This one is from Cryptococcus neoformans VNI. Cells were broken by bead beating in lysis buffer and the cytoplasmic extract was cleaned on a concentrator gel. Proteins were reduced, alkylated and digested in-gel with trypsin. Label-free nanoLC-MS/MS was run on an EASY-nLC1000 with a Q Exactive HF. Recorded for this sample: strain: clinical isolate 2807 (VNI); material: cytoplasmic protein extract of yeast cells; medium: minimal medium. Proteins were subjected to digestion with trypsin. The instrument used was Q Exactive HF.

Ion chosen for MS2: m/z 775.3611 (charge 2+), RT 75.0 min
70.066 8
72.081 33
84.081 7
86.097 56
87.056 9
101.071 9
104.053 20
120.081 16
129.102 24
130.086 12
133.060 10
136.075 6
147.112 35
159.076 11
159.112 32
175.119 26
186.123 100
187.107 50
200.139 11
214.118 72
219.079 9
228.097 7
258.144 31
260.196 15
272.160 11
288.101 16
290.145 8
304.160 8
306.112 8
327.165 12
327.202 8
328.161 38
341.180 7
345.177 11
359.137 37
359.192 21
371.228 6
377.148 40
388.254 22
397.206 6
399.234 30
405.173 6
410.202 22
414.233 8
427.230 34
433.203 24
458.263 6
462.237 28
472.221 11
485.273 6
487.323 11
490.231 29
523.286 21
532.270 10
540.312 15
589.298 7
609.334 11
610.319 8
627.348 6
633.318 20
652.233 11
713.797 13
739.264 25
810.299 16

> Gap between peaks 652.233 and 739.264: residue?
Subtraction gives 87.031, which matches the residue mass of serine (S) (87.032).

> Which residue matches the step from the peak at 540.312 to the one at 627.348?
A residue mass of 87.032, that of serine (S), matches the observed gap of 87.036.

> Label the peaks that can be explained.
- y1 +R, 175.119
- y2 +D, 290.145
- y3 +D, 405.173
- y5 +C[+57.0215]S, 652.233
- y6 +S, 739.264
- y7 +A, 810.299
- b2 +NV, 214.118
- b4 +GG, 328.161
- b5 +V, 427.230
- b6 +L, 540.312
- b7 +S, 627.348
- b5-NH3, 410.202
- b6-NH3, 523.286
- b7-H2O, 609.334
- b7-NH3, 610.319
- a1, 87.056
- a2, 186.123
- a5, 399.234
- AS internal, 159.076
- SLA internal, 272.160
- GGVL internal, 327.202
- SLAS internal, 359.192
- imm V, 72.081
- imm L/I, 86.097

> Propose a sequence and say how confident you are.
NVGGVLSLASC[+57.0215]SDDR (very likely)

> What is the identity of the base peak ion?
At m/z 186.123: a2, corresponding to the first 2 residues (NV), charge 1+, minus CO.

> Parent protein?
Elongator complex protein 2 (CNAG_03940, J9VP43), residues 776 to 790.